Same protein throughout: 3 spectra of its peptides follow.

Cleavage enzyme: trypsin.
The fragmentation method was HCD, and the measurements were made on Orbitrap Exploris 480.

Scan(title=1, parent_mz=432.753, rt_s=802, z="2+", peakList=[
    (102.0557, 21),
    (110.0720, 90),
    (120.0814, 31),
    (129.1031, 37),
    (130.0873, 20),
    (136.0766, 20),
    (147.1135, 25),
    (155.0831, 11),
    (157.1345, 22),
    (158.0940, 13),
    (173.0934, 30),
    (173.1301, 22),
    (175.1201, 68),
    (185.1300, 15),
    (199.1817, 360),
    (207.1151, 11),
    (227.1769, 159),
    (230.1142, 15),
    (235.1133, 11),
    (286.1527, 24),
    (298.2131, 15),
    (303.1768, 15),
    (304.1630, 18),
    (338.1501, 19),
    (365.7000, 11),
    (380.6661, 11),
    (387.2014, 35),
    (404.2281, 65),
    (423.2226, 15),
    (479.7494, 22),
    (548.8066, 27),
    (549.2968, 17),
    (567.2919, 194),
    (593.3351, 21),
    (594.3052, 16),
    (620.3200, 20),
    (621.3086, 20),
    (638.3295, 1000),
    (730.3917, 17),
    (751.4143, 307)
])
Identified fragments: 175.1201 is y_1, 303.1768 is y_2, 404.2281 is y_3, 567.2919 is y_4, 638.3295 is y_5, 751.4143 is y_6, 227.1769 is b_2, 298.2131 is b_3, 158.0940 is y_1-NH3, 286.1527 is y_2-NH3, 387.2014 is y_3-NH3, 620.3200 is y_5-H2O, 621.3086 is y_5-NH3, 199.1817 is a_2, 157.1345 is internal-LA-CO, 185.1300 is internal-LA, 230.1142 is internal-TQ, 136.0766 is immonium Y
Candidates, best first:
* ILAYTQR 0.99

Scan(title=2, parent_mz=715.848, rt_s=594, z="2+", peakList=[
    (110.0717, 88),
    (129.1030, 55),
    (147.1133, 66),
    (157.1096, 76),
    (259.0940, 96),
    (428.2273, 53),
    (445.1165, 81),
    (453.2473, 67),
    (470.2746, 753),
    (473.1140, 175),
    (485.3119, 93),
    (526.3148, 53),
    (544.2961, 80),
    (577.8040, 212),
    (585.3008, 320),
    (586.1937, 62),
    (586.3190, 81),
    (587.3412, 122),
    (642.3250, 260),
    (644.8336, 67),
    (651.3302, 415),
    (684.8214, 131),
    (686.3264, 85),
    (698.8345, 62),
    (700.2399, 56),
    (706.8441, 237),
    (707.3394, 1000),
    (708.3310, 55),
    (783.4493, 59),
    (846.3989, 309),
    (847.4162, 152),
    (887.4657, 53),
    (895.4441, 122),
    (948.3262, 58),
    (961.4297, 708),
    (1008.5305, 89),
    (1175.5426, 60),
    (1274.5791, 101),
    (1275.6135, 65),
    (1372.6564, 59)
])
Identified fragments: 846.3989 is y_7, 961.4297 is y_8, 1274.5791 is y_11, 470.2746 is b_4, 585.3008 is b_5, 428.2273 is b_7++, 577.8040 is b_10++, 642.3250 is b_11++, 259.0940 is y_2-H2O, 453.2473 is b_4-NH3, 895.4441 is b_8-NH3, 1008.5305 is b_9-NH3, 706.8441 is parent-H2O++, 707.3394 is parent-NH3++
Candidates, best first:
* RVVDDRNGIEEE 0.99

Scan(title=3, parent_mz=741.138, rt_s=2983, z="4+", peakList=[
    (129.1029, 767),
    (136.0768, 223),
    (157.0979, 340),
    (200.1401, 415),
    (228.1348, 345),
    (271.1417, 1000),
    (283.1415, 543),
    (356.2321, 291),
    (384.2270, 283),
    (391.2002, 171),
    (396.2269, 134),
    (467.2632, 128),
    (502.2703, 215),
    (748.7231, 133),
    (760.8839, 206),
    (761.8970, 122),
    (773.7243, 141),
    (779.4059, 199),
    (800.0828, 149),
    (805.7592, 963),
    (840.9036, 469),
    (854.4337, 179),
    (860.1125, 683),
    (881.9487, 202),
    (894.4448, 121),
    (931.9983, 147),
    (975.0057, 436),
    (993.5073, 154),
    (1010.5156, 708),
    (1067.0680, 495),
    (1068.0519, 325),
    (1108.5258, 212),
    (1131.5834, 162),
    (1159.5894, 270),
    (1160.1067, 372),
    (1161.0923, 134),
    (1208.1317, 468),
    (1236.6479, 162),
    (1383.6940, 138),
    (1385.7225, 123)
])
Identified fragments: 779.4059 is y_6, 894.4448 is y_7, 993.5073 is y_8, 1108.5258 is y_9, 1236.6479 is y_10, 1383.6940 is y_11, 760.8839 is y_12++, 881.9487 is y_14++, 975.0057 is y_16++, 1010.5156 is y_17++, 1067.0680 is y_18++, 1159.5894 is y_20++, 1208.1317 is y_21++, 805.7592 is y_21+++, 860.1125 is y_22+++, 157.0979 is b_2, 271.1417 is b_3, 384.2270 is b_4, 854.4337 is b_16-H2O++, 1385.7225 is b_25-NH3++, 129.1029 is a_2, 356.2321 is a_4, 200.1401 is internal-NI-CO, 228.1348 is internal-NI, 283.1415 is internal-PGQ, 391.2002 is internal-NIY, 396.2269 is internal-PGQI, 467.2632 is internal-PGQIA, 136.0768 is immonium Y
Candidates, best first:
* GVNIYPGQIASVLEHFKDVDSEFQIR 0.99

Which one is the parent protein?
Phenylacetate-coenzyme A ligase (C3Y92_17860, A0A4P6HP09, Solidesulfovibrio carbinolicus).

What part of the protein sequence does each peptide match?
ILAYTQR (99-105), GVNIYPGQIASVLEHFKDVDSEFQIR (334-359), RVVDDRNGIEEE (422-433).

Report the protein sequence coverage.
10% of the sequence (45 out of 433 residues).